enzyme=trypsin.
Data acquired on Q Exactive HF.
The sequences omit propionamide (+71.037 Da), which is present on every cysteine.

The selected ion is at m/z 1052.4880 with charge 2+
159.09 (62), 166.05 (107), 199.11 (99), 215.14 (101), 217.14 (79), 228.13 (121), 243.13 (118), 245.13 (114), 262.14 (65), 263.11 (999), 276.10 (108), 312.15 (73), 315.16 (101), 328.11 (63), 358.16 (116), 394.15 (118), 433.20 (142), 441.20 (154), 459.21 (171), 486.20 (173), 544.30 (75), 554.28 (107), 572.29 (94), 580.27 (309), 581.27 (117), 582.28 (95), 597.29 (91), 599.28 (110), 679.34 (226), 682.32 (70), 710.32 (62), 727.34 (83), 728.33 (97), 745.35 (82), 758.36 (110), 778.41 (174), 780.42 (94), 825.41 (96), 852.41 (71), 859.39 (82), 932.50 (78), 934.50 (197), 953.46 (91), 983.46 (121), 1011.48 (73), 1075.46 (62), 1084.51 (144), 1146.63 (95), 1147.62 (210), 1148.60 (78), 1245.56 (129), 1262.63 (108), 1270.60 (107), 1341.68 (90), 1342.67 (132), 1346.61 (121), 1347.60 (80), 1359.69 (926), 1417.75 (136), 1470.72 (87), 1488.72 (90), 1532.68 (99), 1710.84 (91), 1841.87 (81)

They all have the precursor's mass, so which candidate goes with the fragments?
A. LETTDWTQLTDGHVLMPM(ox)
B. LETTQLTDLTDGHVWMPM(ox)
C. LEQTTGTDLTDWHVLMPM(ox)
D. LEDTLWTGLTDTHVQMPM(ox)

Chosen: D (LEDTLWTGLTDTHVQMPM(ox)). The b and y ions that match come to 6 for A, 6 for B, 6 for C and 15 for D.

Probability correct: 98%
Peak assignments: 159.09 -> immonium W; 166.05 -> y1; 199.11 -> y2-CH4SO; 215.14 -> a2; 243.13 -> b2; 263.11 -> y2; 358.16 -> b3; 394.15 -> y3; 441.20 -> b4-H2O; 459.21 -> b4; 544.30 -> a5; 554.28 -> b5-H2O; 572.29 -> b5; 758.36 -> b6; 859.39 -> y7; 1075.46 -> y9; 1245.56 -> y11; 1346.61 -> y12; 1532.68 -> y13; 1710.84 -> b15; 1841.87 -> b16